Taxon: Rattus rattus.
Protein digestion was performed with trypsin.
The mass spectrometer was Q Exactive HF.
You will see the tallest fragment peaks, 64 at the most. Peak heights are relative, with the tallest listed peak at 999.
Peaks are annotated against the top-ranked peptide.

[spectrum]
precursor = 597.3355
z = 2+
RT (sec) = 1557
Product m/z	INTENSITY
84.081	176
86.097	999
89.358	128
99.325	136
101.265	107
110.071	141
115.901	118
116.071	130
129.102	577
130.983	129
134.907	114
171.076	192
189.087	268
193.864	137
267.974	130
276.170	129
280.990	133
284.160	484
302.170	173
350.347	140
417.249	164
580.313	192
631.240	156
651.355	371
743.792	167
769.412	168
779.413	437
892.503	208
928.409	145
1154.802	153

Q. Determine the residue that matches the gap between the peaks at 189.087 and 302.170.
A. Gap of 113.083 observed, consistent with residue mass 113.084 for leucine or isoleucine (L/I).

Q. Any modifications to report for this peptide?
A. None to report.

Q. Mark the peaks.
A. 580.313 -> y5, 651.355 -> y6 +A, 779.413 -> y7 +Q, 892.503 -> y8 +L, 189.087 -> b2 +TS, 302.170 -> b3 +L, 171.076 -> b2-H2O, 284.160 -> b3-H2O, 84.081 -> immonium K-NH3, 86.097 -> immonium L/I

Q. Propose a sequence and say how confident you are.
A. TSLLQAGYKGR (99%)